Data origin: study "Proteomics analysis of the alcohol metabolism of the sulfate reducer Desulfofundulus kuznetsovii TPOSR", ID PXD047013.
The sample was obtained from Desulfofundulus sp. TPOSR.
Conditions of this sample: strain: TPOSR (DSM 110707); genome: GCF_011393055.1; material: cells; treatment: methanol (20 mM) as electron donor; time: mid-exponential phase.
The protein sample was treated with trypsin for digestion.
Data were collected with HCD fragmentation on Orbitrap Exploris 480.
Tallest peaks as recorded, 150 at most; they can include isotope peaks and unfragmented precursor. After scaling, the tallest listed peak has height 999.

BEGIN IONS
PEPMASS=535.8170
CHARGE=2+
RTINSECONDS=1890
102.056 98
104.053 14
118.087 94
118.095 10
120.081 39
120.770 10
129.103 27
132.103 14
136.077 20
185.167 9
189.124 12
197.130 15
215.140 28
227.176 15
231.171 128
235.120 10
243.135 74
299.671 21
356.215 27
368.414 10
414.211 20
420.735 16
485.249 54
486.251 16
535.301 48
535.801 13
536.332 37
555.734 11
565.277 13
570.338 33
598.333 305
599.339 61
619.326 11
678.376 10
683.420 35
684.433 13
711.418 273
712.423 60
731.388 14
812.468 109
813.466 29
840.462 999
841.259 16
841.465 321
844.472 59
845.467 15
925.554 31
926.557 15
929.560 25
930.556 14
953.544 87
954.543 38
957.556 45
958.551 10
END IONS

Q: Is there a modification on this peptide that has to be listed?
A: No, there is none to report.

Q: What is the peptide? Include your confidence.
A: RQEAILEIV (near certain)

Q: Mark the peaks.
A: 840.46 -> b7 | 841.47 -> b7 iso1 | 598.33 -> b5 | 711.42 -> b6 | 231.17 -> y2 | 812.47 -> a7 | 102.06 -> imm(E) | 118.09 -> y1 | 953.54 -> b8 | 243.14 -> int(LE) | 599.34 -> b5 iso1 | 712.42 -> b6 iso1 | 485.25 -> b4 | 954.54 -> b8 iso1 | 683.42 -> a6 | 570.34 -> a5 | 925.55 -> a8 | 813.47 -> a7 iso1 | 215.14 -> int(LE-28) | 356.22 -> b6(2+) | 299.67 -> b5(2+) | 414.21 -> b3 | 420.74 -> b7(2+) | 486.25 -> b4 iso1 | 926.56 -> a8 iso1 | 227.18 -> int(IL)

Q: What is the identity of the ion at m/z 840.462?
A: m/z 840.462 = b7; the first 7 residues (RQEAILE), charge 1+.

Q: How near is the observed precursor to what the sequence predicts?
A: We calculate m/z 535.8139, so the error is +5.9 ppm.